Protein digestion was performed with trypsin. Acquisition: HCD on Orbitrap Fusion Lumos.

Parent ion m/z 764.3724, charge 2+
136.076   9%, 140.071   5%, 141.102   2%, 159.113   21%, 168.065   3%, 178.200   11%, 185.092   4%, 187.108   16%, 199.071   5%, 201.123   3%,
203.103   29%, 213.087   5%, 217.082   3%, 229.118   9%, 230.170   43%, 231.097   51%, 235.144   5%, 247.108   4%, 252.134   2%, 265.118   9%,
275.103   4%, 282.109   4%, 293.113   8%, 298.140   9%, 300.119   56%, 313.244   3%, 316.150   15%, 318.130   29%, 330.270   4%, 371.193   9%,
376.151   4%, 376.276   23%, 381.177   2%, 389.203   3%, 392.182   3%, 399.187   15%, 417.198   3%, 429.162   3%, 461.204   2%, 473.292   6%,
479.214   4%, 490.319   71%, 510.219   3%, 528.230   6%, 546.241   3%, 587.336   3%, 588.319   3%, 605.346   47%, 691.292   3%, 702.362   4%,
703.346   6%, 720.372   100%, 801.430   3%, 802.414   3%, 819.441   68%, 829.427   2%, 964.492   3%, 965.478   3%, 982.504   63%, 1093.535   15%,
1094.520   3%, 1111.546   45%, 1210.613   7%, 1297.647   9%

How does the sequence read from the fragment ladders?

For the precursor at m/z 764.3724 in charge state 2+, the neutral mass is 1526.730 Da.

y fragments, read from the C-terminus, starting with one water and one proton (19.018):
y1 376.276: +357.258 = K(+229.16)
y2 490.319: +114.043 = N
y3 605.346: +115.027 = D
y4 720.372: +115.026 = D
y5 819.441: +99.069 = V
y6 982.504: +163.063 = Y
y7 1111.546: +129.042 = E
y8 1210.613: +99.067 = V
y9 1297.647: +87.034 = S
Step from the last y ion to MH+: 230.09 = a gap consistent with E + T, or M + V

b ions: N-terminus first, starting mass one proton (1.007):
b2 231.097: +230.090 = a gap consistent with E + T, or M + V
b3 318.130: +87.033 = S
b4 417.198: +99.068 = V
b5 546.241: +129.043 = E

The steps fix <gap 230.090>SVEYVDDNK(+229.16), where a mass stands for residues that they leave open.

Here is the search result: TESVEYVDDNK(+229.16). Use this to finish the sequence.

230.090 Da is TE, whose residues add up to 230.090.
Total: 1526.730 Da calculated, 1526.730 Da from the precursor.

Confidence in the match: 0.99
Fragment annotation: [(136.076, "imm(Y)"), (159.113, "int(SV-CO)"), (187.108, "int(SV)"), (199.071, "int(ES-H2O)"), (201.123, "int(VE-CO)"), (203.103, "a2"), (213.087, "b2-H2O"), (217.082, "int(ES)"), (229.118, "int(VE)"), (230.170, "intact tag"), (231.097, "b2"), (265.118, "int(EY-CO)"), (275.103, "int(EY-H2O)"), (293.113, "int(EY)"), (298.140, "int(ESV-H2O)"), (300.119, "b3-H2O"), (316.150, "int(ESV)"), (318.130, "b3"), (376.276, "y1"), (389.203, "a4"), (392.182, "int(VEY)"), (399.187, "b4-H2O"), (417.198, "b4"), (473.292, "y2-NH3"), (479.214, "int(SVEY)"), (490.319, "y2"), (528.230, "b5-H2O"), (546.241, "b5"), (587.336, "y3-H2O"), (588.319, "y3-NH3"), (605.346, "y3"), (691.292, "b6-H2O"), (702.362, "y4-H2O"), (703.346, "y4-NH3"), (720.372, "y4"), (801.430, "y5-H2O"), (802.414, "y5-NH3"), (819.441, "y5"), (964.492, "y6-H2O"), (965.478, "y6-NH3"), (982.504, "y6"), (1093.535, "y7-H2O"), (1094.520, "y7-NH3"), (1111.546, "y7"), (1210.613, "y8"), (1297.647, "y9")]